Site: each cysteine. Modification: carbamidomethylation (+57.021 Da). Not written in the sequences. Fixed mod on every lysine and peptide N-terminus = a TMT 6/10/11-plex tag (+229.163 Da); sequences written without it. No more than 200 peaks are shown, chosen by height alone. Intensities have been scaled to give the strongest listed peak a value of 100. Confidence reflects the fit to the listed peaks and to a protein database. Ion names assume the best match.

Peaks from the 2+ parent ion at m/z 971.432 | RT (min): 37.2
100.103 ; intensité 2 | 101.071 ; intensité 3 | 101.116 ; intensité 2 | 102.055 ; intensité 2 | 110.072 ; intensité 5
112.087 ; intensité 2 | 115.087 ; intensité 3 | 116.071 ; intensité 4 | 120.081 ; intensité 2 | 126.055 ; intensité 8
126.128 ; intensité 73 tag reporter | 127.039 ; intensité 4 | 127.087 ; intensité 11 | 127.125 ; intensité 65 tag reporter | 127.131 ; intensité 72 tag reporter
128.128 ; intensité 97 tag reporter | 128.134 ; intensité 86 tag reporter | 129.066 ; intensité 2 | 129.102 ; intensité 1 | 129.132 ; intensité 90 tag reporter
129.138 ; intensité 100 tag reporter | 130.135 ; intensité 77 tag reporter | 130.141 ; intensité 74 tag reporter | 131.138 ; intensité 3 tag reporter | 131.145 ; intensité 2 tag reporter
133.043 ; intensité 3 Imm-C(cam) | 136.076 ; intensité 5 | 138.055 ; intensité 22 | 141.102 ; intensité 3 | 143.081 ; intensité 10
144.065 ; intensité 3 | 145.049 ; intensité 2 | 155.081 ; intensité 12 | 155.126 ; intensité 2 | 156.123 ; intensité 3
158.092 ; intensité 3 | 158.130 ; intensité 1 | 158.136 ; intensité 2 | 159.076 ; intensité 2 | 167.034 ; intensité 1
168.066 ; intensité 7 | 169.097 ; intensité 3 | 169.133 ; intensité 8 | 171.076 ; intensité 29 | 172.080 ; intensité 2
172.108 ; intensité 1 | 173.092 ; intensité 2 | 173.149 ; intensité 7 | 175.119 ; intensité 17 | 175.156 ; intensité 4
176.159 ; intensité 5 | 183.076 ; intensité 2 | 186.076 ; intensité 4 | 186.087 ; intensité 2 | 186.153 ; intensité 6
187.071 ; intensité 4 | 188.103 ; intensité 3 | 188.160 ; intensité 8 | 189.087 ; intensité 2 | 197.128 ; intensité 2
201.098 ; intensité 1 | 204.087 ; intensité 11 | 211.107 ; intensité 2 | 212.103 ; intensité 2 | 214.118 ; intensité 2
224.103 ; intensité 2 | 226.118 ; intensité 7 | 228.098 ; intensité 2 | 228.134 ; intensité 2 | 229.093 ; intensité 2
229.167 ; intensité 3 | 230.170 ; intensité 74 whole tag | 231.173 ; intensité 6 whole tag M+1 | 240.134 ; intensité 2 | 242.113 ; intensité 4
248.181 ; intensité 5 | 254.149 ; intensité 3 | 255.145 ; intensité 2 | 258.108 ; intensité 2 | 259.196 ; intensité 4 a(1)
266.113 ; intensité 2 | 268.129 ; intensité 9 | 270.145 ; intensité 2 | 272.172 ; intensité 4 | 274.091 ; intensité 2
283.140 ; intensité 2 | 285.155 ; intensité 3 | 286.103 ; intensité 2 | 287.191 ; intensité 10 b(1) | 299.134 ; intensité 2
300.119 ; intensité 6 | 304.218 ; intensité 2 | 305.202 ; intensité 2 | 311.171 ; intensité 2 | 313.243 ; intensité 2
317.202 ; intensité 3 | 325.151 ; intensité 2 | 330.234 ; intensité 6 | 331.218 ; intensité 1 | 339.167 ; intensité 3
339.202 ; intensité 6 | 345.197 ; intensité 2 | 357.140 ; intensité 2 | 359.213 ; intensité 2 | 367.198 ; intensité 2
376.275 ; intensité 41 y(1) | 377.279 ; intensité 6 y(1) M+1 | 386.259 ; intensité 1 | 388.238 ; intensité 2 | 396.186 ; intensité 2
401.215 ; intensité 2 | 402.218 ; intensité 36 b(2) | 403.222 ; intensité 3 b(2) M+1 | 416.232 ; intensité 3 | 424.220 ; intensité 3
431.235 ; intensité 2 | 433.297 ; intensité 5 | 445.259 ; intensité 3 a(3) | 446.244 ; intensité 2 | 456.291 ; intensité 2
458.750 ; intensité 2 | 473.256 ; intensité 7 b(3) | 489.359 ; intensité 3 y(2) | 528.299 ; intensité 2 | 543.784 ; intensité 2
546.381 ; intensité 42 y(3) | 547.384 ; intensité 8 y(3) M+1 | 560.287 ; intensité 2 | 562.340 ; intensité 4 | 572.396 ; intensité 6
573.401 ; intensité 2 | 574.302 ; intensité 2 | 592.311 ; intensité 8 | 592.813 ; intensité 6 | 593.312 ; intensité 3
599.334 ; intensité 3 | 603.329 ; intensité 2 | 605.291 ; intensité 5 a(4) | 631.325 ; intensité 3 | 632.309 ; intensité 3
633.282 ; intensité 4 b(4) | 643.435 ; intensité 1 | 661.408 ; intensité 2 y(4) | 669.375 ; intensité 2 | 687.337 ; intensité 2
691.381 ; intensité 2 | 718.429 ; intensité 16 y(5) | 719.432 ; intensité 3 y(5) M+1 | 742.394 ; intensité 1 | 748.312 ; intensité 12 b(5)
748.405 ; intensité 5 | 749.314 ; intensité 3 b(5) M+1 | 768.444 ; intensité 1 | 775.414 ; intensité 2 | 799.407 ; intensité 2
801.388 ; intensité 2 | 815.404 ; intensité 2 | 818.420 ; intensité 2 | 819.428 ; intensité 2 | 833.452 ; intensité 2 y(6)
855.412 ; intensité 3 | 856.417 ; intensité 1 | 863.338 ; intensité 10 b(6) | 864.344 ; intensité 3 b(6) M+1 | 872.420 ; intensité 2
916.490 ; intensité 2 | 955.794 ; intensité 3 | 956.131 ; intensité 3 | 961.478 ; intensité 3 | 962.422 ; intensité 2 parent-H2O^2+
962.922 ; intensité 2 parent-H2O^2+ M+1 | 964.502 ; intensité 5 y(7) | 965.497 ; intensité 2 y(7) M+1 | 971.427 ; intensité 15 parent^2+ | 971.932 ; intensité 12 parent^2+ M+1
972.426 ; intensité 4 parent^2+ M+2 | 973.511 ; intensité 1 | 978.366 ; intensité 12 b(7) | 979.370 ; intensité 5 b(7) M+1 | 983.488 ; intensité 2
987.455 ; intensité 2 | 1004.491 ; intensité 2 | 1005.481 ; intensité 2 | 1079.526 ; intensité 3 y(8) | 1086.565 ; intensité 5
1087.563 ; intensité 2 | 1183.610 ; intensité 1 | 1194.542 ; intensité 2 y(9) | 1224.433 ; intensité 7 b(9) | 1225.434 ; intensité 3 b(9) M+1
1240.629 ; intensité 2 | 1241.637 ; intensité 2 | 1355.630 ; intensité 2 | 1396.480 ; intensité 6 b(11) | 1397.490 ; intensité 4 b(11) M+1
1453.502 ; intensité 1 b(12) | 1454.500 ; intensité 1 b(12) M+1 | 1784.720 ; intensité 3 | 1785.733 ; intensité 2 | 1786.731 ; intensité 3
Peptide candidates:
1. GDACDDDMDGDGIK (confidence 0.99)
Intensity explained: 69%; Cleavages seen: 13 of 13; Neutral mass: 1940.849 Da; Residues the ladder does not order: none

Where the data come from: Organism of origin: Homo sapiens. The sample: run type: fraction series; material: corneal stroma tissue (surgical lenticule); clinical group: myopia; tmt channels: low myopia (3 pools) and high myopia (3 pools); fraction: fraction 2. Proteins were subjected to digestion with trypsin. The mass spectrometer used was Q Exactive, with HCD as the fragmentation method.